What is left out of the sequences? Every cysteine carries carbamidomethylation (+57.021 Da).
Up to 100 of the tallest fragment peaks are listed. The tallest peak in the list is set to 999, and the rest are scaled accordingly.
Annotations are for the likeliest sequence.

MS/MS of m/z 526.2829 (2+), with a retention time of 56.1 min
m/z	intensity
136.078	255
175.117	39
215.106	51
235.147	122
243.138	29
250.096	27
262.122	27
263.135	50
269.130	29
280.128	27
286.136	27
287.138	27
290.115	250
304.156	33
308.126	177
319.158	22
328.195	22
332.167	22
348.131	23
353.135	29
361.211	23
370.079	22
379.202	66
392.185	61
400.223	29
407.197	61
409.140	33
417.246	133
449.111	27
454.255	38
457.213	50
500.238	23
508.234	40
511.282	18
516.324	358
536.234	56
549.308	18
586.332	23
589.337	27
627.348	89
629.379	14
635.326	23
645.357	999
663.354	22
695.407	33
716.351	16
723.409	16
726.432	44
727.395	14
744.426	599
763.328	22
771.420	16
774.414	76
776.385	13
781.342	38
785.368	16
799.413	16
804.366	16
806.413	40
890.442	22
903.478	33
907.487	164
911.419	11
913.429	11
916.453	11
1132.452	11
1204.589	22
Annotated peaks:
| m/z | ion |
|---|---|
| 175.117 | y_1+ |
| 304.156 | y_2+ |
| 417.246 | y_3+ |
| 516.324 | y_4+ |
| 645.357 | y_5+ |
| 744.426 | y_6+ |
| 907.487 | y_7+ |
| 454.255 | y_7++ |
| 308.126 | b_3+ |
| 407.197 | b_4+ |
| 536.234 | b_5+ |
| 287.138 | y_2-NH3+ |
| 400.223 | y_3-NH3+ |
| 627.348 | y_5-H2O+ |
| 727.395 | y_6-NH3+ |
| 290.115 | b_3-H2O+ |
| 280.128 | a_3+ |
| 392.185 | int YVE |
| 136.078 | imm Y |
Candidates, best first:
- GSYVEVLER: near certain
Formula: C46H74N12O16
Error: +15.8 ppm
Residues the ladder does not order: G1-S2

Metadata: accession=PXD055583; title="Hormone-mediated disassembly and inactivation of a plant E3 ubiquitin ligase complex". Biological source: Arabidopsis thaliana. The study asks how the hormone abscisic acid (ABA) stabilizes its receptor PYL8 by affecting the assembly of CRL4-CDDD E3 ubiquitin ligase complexes and their association with the COP9 signalosome (CSN) in Arabidopsis. Proteomic analysis was used to identify proteins associated with these complexes. Digestion protease: trypsin. Source instrument: TripleTOF 5600.